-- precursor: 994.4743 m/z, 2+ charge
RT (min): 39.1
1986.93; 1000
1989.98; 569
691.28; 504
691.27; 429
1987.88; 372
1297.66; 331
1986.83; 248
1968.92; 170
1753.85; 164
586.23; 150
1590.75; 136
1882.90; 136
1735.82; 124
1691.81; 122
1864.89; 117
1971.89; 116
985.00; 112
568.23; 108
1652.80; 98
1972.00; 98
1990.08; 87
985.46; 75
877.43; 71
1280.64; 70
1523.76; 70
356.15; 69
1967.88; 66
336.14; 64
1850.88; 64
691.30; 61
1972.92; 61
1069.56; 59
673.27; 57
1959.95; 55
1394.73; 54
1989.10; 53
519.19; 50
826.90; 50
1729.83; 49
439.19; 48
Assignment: KIAIDNGIDEDLPEETES (90%)
Calculated monoisotopic mass: 1986.9270 Da | Share of listed intensity explained: 36% | Protein match: 4-hydroxythreonine-4-phosphate dehydrogenase PdxA (pdxA, A0A3M7TJ93) | Position in protein: 346-363 | Species: Chryseobacterium nematophagum
Peak annotations: 336.14 is y3+ | 356.15 is int PEE | 586.23 is int PEETE | 673.27 is y6-H2O+ | 691.28 is y6+ | 826.90 is b15++ | 877.43 is b16++ | 985.46 is prec-H2O++ | 1069.56 is b10+ | 1280.64 is b12-NH3+ | 1297.66 is b12+ | 1394.73 is b13+ | 1523.76 is b14+ | 1652.80 is b15+ | 1735.82 is b16-H2O+ | 1753.85 is b16+ | 1864.89 is b17-H2O+ | 1882.90 is b17+

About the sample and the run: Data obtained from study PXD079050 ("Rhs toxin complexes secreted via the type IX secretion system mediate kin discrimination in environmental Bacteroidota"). The sample was sourced from Chryseobacterium nematophagum. The sample: material: culture supernatant (secreted proteins); time: overnight culture; extract: TCA precipitation. The sample was digested using trypsin. Acquisition was done on timsTOF HT.